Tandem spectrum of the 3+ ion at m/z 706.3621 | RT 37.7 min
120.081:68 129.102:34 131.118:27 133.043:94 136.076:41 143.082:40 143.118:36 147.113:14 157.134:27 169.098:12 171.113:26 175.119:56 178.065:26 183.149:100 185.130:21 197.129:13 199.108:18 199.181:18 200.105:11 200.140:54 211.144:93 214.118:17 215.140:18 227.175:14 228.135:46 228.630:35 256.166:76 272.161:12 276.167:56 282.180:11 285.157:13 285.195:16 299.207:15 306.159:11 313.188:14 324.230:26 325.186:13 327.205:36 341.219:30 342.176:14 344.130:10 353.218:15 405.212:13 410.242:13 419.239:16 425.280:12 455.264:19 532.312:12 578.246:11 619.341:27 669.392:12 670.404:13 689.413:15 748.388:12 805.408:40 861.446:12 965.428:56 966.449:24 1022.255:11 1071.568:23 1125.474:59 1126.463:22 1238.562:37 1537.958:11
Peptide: AALAAGITPIIC(cam)C(cam)GETLETR (confidence 0.99)
Chemical formula: C89H153N25O30S2
Monoisotopic mass: 2116.0657 Da
Error: -0.6 ppm
Order not shown by the fragments: A5-G6, I7-T8, P9-I10, T16-L17
Matched peaks: 133.04 is imm(C(cam)), 143.08 is b2, 175.12 is y1, 200.11 is internal AAG, 256.17 is b3, 272.16 is internal GIT, 276.17 is y2, 299.21 is a4, 313.19 is internal LAAG, 324.23 is internal PII, 327.21 is b4, 405.21 is y3, 425.28 is internal ITPI, 455.26 is b6, 619.34 is y5, 669.39 is b8, 748.39 is y6, 805.41 is y7, 965.43 is y8, 1125.47 is y9, 1238.56 is y10

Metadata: The proteins were cleaved with trypsin. MS instrument: Q Exactive HF | fragmentation: HCD.